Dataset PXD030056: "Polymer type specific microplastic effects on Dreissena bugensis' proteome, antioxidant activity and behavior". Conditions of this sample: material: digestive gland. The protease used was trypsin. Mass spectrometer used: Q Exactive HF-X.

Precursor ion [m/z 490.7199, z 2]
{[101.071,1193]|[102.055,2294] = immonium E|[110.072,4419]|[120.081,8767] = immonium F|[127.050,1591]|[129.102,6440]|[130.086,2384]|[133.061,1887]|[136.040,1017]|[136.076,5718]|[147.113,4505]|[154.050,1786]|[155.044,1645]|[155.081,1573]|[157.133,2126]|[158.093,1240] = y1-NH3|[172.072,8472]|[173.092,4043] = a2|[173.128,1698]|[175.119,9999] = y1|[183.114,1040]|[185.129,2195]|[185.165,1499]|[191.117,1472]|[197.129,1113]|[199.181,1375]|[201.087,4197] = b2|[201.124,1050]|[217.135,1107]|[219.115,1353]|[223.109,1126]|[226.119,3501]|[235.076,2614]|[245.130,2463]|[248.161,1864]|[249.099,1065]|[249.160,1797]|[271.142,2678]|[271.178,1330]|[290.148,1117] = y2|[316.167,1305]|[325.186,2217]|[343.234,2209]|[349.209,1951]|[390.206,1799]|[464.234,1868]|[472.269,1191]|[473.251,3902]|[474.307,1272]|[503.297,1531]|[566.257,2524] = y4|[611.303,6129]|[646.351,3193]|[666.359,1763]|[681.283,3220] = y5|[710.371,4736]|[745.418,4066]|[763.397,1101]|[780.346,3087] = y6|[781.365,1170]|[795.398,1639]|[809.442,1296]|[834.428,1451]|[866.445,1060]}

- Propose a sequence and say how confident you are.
  AEVDFEDR (0.98)
Probable second peptide in the scan: GNVVFDTTK [z=2] - y1 = 147.11, b2 = 172.07, y2 = 248.16, b3 = 271.14, y3 = 349.21, y4 = 464.23, y5 = 611.30, y6 = 710.37, y7 = 809.44